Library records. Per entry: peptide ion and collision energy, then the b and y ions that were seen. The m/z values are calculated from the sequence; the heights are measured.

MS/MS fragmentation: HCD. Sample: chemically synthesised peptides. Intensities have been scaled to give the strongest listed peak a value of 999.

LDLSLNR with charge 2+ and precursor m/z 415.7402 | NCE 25
175.119[36] "y1"
229.118[506] "b2"
245.143[2] "y4++"
289.162[69] "y2"
301.685[85] "y5++"
342.202[43] "b3"
359.198[2] "y6++"
402.246[260] "y3"
429.234[19] "b4"
489.278[753] "y4"
542.318[2] "b5"
602.362[999] "y5"
656.361[1] "b6"
717.389[562] "y6"

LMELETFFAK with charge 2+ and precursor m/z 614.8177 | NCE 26
147.113[27] "y1"
218.150[38] "y2"
245.132[337] "b2"
365.218[63] "y3"
371.692[4] "y6++"
374.174[183] "b3"
487.258[23] "b4"
492.755[7] "y8++"
512.287[58] "y4"
558.276[74] "y9++"
613.334[148] "y5"
616.301[4] "b5"
742.377[251] "y6"
855.461[370] "y7"
984.504[999] "y8"
1011.486[5] "b8"
1115.544[172] "y9"

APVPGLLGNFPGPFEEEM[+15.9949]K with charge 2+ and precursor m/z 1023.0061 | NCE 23
169.097[11] "b2"
268.166[37] "b3"
294.148[27] "y2"
423.191[7] "y3"
535.324[48] "b6"
552.233[24] "y4"
648.408[78] "b7"
681.276[12] "y5"
705.429[24] "b8"
819.472[37] "b9"
889.427[999] "y16++"
925.397[9] "y7"
938.961[88] "y17++"
966.541[148] "b10"
987.487[28] "y18++"
1079.471[177] "y9"
1226.540[31] "y10"
1340.583[10] "y11"
1397.604[71] "y12"
1510.688[29] "y13"

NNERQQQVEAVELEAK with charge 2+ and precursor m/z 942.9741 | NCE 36
147.113[451] "y1"
218.150[999] "y2"
347.193[131] "y3"
460.277[291] "y4"
514.237[111] "b4"
563.765[719] "b9++"
589.319[283] "y5"
599.284[743] "b10++"
642.295[115] "b5"
770.354[113] "b6"
898.413[177] "b7"
997.481[155] "b8"
1126.524[575] "b9"
1197.561[458] "b10"
1296.629[162] "b11"
1425.672[466] "b12"

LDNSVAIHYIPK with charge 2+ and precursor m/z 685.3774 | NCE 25
147.113[25] "y1"
229.118[92] "b2"
244.166[999] "y2"
343.161[93] "b3"
357.250[113] "y3"
430.193[124] "b4"
470.784[13] "y8++"
514.300[20] "y9++"
520.313[118] "y4"
529.262[84] "b5"
571.322[448] "y10++"
600.299[77] "b6"
628.835[180] "y11++"
657.372[277] "y5"
713.383[39] "b7"
770.456[203] "y6"
841.493[703] "y7"
850.442[107] "b8"
940.561[197] "y8"
1013.505[210] "b9"
1027.594[114] "y9"
1126.589[859] "b10"
1141.636[72] "y10"
1256.663[18] "y11"

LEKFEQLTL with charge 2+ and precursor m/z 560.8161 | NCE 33
132.102[390] "y1"
233.150[999] "y2"
243.134[270] "b2"
346.234[22] "y3"
388.203[109] "b6++"
444.745[16] "b7++"
495.269[85] "b8++"
518.297[147] "b4"
647.340[199] "b5"
775.398[503] "b6"
878.498[150] "y7"
888.483[270] "b7"
989.530[91] "b8"
1007.541[65] "y8"

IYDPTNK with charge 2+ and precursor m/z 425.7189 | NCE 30
147.113[41] "y1"
230.132[6] "y4++"
261.156[190] "y2"
277.155[91] "b2"
362.203[94] "y3"
392.182[40] "b3"
459.256[999] "y4"
574.283[329] "y5"
737.346[261] "y6"

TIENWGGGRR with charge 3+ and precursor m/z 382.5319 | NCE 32
175.119[338] "y1"
215.139[135] "b2"
223.135[12] "y4++"
251.646[65] "y5++"
331.220[7] "y2"
344.182[4] "b3"
344.686[237] "y6++"
401.707[382] "y7++"
445.263[42] "y4"
458.225[77] "b4"
466.228[999] "y8++"
502.284[196] "y5"
522.770[182] "y9++"
688.364[50] "y6"
802.407[15] "y7"

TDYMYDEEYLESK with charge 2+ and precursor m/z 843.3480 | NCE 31
147.113[41] "y1"
217.082[429] "b2"
234.145[199] "y2"
363.187[142] "y3"
380.145[879] "b3"
476.271[165] "y4"
511.186[97] "b4"
588.259[10] "y9++"
639.335[160] "y5"
653.779[5] "y10++"
674.249[26] "b5"
735.311[7] "y11++"
768.377[123] "y6"
897.420[208] "y7"
918.319[6] "b7"
1012.447[538] "y8"
1047.361[18] "b8"
1175.510[999] "y9"
1306.551[350] "y10"
1469.614[103] "y11"
1584.641[9] "y12"

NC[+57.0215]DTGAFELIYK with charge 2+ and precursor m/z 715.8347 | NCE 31
147.113[395] "y1"
275.081[871] "b2"
310.176[999] "y2"
390.108[257] "b3"
423.260[338] "y3"
491.155[61] "b4"
536.344[324] "y4"
548.177[34] "b5"
665.387[302] "y5"
812.455[551] "y6"
883.492[290] "y7"
940.514[776] "y8"
1041.562[552] "y9"
1156.589[642] "y10"

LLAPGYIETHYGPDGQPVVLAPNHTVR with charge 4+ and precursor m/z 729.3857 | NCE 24
175.119[21] "y1"
227.175[936] "b2"
298.213[390] "b3"
362.198[87] "y6++"
375.235[9] "y3"
397.717[45] "y7++"
454.259[41] "y8++"
503.793[42] "y9++"
552.965[13] "y16+++"
601.854[262] "y11++"
607.320[27] "y17+++"
615.350[10] "b6"
653.006[61] "y18+++"
658.338[17] "b12++"
686.689[30] "y19+++"
723.390[449] "y6"
729.703[779] "y20+++"
767.398[67] "y21+++"
792.888[24] "b15++"
794.427[143] "y7"
800.434[34] "y15++"
821.752[28] "y22+++"
828.944[73] "y16++"
840.759[84] "y23+++"
856.918[77] "b16++"
873.110[999] "y24+++"
896.789[637] "y25+++"
907.511[165] "y8"
910.476[41] "y17++"
934.484[62] "y26+++"
1004.512[20] "b19++"
1006.579[87] "y9"
1202.700[69] "y11"

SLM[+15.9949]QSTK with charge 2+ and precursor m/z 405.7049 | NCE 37
147.113[591] "y1"
201.123[365] "b2"
248.160[486] "y2"
305.647[20] "y5++"
335.193[999] "y3"
348.159[51] "b3"
362.189[51] "y6++"
463.251[294] "y4"
476.217[16] "b4"
610.286[819] "y5"
723.371[15] "y6"